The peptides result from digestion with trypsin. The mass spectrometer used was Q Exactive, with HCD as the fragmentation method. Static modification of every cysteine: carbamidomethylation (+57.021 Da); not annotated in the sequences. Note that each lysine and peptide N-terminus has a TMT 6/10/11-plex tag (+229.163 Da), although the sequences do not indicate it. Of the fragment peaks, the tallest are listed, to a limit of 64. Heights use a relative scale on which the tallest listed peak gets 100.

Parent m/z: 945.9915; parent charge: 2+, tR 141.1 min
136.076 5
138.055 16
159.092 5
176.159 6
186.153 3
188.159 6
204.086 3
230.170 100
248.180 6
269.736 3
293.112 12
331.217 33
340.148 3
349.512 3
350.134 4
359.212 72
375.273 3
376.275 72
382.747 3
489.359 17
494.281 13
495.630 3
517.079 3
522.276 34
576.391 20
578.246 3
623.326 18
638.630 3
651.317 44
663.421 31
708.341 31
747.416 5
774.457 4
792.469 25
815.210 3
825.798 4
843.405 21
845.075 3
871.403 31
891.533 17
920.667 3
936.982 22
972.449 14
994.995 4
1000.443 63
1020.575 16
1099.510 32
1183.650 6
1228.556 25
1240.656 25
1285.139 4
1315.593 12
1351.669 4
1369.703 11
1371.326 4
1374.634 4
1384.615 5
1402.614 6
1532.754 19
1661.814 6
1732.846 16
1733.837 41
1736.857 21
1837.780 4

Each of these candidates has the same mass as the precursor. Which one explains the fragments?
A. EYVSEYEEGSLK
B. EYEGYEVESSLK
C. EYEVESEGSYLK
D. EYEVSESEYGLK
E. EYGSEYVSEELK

EYEGYEVESSLK, labeled B. Ion types: b and y; matched: 9 for A, 21 for B, 9 for C, 9 for D and 7 for E.

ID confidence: 99%
Interpreted peaks:
cleaved tag 230.170
b1+ 359.212
y1+ 376.275
b6+ 1000.443
b3+ 651.317
b2+ 522.276
a1+ 331.217
b7+ 1099.510
y4+ 663.421
b5+ 871.403
b4+ 708.341
y5+ 792.469
b8+ 1228.556
y9+ 1240.656
precursor-H2O++ 936.982
a5+ 843.405
y3+ 576.391
y11+ 1532.754
a3+ 623.326
y6+ 891.533
y2+ 489.359
y7+ 1020.575
a6+ 972.449
a2+ 494.281
b9+ 1315.593
internal YE 293.112
y10+ 1369.703
b10+ 1402.614
y8+ 1183.650
b10-H2O+ 1384.615
imm Y 136.076
internal YEG 350.134
y5-H2O+ 774.457